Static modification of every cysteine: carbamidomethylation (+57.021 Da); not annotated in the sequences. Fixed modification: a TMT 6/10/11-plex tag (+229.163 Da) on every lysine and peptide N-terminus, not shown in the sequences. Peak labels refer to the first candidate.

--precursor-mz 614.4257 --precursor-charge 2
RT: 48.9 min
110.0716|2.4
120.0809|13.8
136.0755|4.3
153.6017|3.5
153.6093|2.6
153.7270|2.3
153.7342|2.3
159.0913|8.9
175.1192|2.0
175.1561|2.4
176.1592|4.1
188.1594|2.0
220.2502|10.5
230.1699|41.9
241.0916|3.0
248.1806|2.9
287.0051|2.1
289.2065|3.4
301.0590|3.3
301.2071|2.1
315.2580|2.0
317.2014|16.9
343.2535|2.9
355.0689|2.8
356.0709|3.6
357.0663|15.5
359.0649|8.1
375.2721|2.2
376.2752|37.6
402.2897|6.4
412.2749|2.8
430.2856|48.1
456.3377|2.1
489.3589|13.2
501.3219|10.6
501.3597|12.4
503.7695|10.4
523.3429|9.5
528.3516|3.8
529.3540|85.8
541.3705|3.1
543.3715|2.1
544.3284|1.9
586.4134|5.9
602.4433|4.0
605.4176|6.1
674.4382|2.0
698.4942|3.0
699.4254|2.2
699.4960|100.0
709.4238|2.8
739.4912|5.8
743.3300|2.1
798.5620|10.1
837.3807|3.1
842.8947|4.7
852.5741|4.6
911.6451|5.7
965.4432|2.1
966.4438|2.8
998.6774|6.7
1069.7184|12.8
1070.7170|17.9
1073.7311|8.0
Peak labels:
tag ion: 230.1699
a1: 289.2065
b1: 317.2014
y1: 376.2752
a2: 402.2897
b2-H2O: 412.2749
b2: 430.2856
y2: 489.3589
a3: 501.3597
b3: 529.3540
y3: 602.4433
precursor-H2O^2+: 605.4176
y4: 699.4960
b5: 739.4912
y5: 798.5620
b6: 852.5741
y6: 911.6451
Proposed peptide: SLVPLLK - near certain
Modified residues: only the fixed ones
Formula: C53[13C]8H108N10[15N]2O13
Calculated mass: 1226.8368 Da
Mass error: +0.0 ppm
Explained intensity: 64%
Cleavages seen: 6 of 6
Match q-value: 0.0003
From protein: Adenylosuccinate lyase (DQK91_02565, A0A6P1ZM09)
Protein's organism: Oceanidesulfovibrio marinus
Neutral mass: 1226.837 Da
Order not fixed by the main ion series: none

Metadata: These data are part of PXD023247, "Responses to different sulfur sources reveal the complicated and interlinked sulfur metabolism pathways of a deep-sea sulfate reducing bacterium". The sample derives from Oceanidesulfovibrio marinus. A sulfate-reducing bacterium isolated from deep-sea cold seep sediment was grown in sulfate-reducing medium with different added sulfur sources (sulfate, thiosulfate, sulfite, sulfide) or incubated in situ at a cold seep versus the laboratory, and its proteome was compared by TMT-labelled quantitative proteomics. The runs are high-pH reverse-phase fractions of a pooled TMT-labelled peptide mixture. Experimental condition: run type: fraction series; strain: CS1; material: cells. The protein sample was treated with trypsin for digestion. Which instrument and fragmentation? Q Exactive Plus and HCD.